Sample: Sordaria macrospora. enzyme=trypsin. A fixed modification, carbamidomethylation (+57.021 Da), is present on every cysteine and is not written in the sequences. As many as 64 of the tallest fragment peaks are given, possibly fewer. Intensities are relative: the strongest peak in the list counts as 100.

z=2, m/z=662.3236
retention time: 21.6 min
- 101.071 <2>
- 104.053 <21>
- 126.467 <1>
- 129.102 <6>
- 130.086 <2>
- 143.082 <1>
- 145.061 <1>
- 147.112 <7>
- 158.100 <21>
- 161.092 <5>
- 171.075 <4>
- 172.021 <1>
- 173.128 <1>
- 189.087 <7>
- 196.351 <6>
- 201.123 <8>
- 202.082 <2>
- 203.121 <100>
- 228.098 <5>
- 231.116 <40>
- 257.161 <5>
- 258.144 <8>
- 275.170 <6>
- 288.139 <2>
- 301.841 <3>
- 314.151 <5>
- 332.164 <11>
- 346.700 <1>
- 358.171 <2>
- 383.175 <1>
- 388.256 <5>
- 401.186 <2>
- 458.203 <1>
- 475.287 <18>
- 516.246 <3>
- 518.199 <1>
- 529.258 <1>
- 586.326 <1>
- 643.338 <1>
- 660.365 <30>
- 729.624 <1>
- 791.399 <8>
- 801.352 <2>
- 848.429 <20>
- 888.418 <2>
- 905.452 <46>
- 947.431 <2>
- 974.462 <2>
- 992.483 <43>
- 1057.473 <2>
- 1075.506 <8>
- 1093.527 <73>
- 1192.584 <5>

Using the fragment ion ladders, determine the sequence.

Precursor m/z 662.3236 at 2+ works out to 1322.633 Da neutral mass.

y ladder, starting at 19.018 for water plus a proton, read from the C-terminus:
y1 147.112: +128.094 = K
y2 275.170: +128.058 = Q
y3 388.256: +113.086 = L/I
y4 475.287: +87.031 = S
y6 660.365: +185.078 = a gap that could be A + N, or G + Q
y7 791.399: +131.034 = M
y8 848.429: +57.030 = G
y9 905.452: +57.023 = G
y10 992.483: +87.031 = S
y11 1093.527: +101.044 = T
y12 1192.584: +99.057 = V
From the end of the y ladder to the whole peptide (MH+): 131.06 = M

b ions read from the N-terminal end; the starting point is a proton (1.007):
b2 231.116: +230.109 = a gap that could be E + T, or M + V
b3 332.164: +101.048 = T

So far the sequence reads MVTSGGM(185.078 Da)SLQK, with masses in place of the unread parts. Mass does not tell L from I, so L stands for either.

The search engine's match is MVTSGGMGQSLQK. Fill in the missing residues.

The gap of 185.078 is GQ, calculated 185.080.
The peptide's calculated mass is 1322.632 Da.

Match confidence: 99%
Assignments: immonium Q = 101.071; immonium M = 104.053; y1-H2O = 129.102; y1-NH3 = 130.086; SG internal = 145.061; y1 = 147.112; TS-CO internal = 161.092; TS-H2O internal = 171.075; VT-CO internal = 173.128; TS internal = 189.087; VT internal = 201.123; SGG internal = 202.082; a2 = 203.121; b2 = 231.116; y2-H2O = 257.161; y2-NH3 = 258.144; y2 = 275.170; b3-H2O = 314.151; b3 = 332.164; y3 = 388.256; b4-H2O = 401.186; b5-H2O = 458.203; y4 = 475.287; y5-NH3 = 586.326; y6-NH3 = 643.338; y6 = 660.365; y7 = 791.399; y8 = 848.429; y9-NH3 = 888.418; y9 = 905.452; y10-H2O = 974.462; y10 = 992.483; y11-H2O = 1075.506; y11 = 1093.527; y12 = 1192.584